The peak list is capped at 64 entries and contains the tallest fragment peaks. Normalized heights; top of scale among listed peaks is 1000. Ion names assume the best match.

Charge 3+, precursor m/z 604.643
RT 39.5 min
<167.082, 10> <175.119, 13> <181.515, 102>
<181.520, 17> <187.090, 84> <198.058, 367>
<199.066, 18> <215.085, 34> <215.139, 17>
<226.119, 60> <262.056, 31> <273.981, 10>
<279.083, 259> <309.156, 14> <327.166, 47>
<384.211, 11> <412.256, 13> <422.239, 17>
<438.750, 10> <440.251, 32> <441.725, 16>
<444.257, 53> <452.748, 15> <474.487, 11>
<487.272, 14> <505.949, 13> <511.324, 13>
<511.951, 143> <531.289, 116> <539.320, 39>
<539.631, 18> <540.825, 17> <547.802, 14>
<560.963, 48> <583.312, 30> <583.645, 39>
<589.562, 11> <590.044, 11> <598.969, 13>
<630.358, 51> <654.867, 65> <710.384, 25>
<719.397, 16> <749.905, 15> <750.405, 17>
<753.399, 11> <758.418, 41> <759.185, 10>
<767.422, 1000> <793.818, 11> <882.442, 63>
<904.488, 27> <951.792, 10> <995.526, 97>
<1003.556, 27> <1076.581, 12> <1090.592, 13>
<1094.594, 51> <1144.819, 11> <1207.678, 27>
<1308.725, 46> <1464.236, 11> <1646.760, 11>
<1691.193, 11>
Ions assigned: {"175.119": "y1+", "444.257": "y4+", "531.289": "y5+", "630.358": "y6+", "767.422": "y7+", "384.211": "y7++", "882.442": "y8+", "441.725": "y8++", "995.526": "y9+", "1094.594": "y10+", "547.802": "y10++", "1207.678": "y11+", "1308.725": "y12+", "654.867": "y12++", "511.951": "y14+++", "560.963": "y15+++", "279.083": "b2+", "1076.581": "y10-H2O+", "710.384": "y13-NH3++", "758.418": "y14-H2O++", "215.085": "b2-CH4SO+", "753.399": "b7-CH4SO+", "583.312": "precursor-CH4SO+++", "598.969": "precursor-NH3+++", "215.139": "internal TL", "226.119": "internal PQ", "309.156": "internal PQT-H2O", "327.166": "internal PQT", "440.251": "internal PQTL", "539.320": "internal PQTLV", "583.645": "precursor-CH4SO+++ iso1"}
Hits:
* MM(ox)PQTLVLDHVSPATR [leaning]
* M(ox)MPQTLVLDHVSPATR [doubtful]
Protein match: Cilia- and flagella-associated protein 73 (FAP73, M1V4Y8) | Observed mass: 1810.907 Da

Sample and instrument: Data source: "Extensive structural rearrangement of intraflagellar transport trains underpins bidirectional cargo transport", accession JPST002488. The sample comes from Chlamydomonas reinhardtii. Experimental condition: strain: CC-4422 (dhc1b-3, mt+); genotype: dhc1b-3 temperature-sensitive dynein-2 heavy chain mutant; material: cilia; treatment: 34 °C for 10 hours, in situ DSSO cross-linking; medium: Tris-acetate-phosphate (TAP); extract: DSSO cross-linked peptides, size exclusion chromatography fraction; fraction: SEC C4. For digestion, trypsin was used. The spectra were recorded on Orbitrap Eclipse.